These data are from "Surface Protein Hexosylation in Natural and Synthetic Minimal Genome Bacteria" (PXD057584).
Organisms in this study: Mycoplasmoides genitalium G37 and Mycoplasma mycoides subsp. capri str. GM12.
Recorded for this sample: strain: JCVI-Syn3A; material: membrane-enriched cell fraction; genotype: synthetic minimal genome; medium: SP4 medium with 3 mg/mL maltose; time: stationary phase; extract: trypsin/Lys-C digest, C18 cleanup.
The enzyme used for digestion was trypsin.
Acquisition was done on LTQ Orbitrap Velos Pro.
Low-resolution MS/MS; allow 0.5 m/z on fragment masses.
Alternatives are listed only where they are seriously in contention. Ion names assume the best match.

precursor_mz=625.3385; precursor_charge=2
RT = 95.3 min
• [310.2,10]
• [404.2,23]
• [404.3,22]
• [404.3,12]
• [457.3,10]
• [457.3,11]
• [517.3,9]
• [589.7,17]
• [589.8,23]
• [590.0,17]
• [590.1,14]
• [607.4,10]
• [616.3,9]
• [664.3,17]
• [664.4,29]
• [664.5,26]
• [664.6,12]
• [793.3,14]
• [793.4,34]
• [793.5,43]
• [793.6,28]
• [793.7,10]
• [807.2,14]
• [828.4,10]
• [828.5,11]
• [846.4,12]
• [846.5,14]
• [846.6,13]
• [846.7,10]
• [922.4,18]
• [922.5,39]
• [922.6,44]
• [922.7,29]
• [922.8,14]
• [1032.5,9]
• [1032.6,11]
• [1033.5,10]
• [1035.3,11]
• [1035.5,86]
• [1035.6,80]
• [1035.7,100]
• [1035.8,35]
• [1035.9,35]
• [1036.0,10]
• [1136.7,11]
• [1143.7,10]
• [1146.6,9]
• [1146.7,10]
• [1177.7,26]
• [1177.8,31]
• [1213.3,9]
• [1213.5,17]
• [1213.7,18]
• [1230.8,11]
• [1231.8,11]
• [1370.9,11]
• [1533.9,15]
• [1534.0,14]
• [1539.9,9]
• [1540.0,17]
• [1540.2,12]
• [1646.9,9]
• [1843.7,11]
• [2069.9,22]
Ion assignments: 310.2 b3-H2O | 404.2 y4 | 457.3 b4 | 517.3 y5 | 616.3 precursor-H2O 2+ | 664.4 y6 | 793.5 y7 | 828.5 b7-H2O | 846.5 b7 | 922.6 y8 | 1032.6 b9 | 1035.7 y9 | 1136.7 y10
What it could be:
- LTLEEFLGEAK	0.90
Modified residues: none | Elemental formula: C57H92N12O19 | Stretches of unproven order: G8-E9, A10-K11